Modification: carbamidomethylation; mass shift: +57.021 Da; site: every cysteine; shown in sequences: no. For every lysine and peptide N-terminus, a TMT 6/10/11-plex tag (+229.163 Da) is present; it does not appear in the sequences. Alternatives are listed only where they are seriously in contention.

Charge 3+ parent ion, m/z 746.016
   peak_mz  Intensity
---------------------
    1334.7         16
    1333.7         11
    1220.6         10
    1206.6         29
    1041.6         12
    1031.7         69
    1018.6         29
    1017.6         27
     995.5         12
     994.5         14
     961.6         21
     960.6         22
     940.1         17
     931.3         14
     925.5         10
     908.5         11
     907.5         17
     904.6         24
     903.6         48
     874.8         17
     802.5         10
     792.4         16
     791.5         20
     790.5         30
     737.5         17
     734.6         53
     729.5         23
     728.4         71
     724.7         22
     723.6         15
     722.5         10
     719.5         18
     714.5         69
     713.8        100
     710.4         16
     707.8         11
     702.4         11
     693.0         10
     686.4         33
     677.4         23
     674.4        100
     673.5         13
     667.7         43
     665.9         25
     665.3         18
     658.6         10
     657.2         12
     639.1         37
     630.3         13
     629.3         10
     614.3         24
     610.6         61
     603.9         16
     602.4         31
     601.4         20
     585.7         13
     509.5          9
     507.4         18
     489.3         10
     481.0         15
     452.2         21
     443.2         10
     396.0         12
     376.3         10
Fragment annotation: y4 489.3, y11 2+ 610.6, y12 2+ 639.1, b12 2+ 665.3, y13 2+ 667.7, b5 677.4, b6 790.5, y7 792.4, b16 2+ 874.8, b7 903.6, b7 isotope 904.6, y8 907.5, y8 isotope 908.5, y18 2+ 940.1, b8 960.6, y9 994.5, b9 1017.6, b19 2+ 1031.7, y13 1333.7
Leading candidate: GADGM(ox)ILGGPQSDSDTDAQR
P(correct): 0.99
PTMs: oxidation on M5 | Chemical formula: C86[13C]4H147N26[15N]O37S | Theoretical neutral mass: 2235.0276 Da | Bond coverage: 11 of 19 | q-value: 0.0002 | Protein's organism: Homo sapiens

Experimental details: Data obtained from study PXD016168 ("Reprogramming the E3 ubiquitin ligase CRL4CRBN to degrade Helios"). The specimen is from Homo sapiens. Conditions of this sample: run type: fraction series; strain: Jurkat; material: cells; health: T-cell acute lymphoblastic leukemia cell line; time: 4 hours; tmt channels: vehicle (DMSO) x3, ALV1 1 µM, ALV2 1 µM; fraction: 20. The digesting enzyme was trypsin. Spectra were acquired by CID fragmentation; the instrument was Orbitrap Fusion Lumos. Fragments were measured at unit resolution, so match them within 0.5 m/z.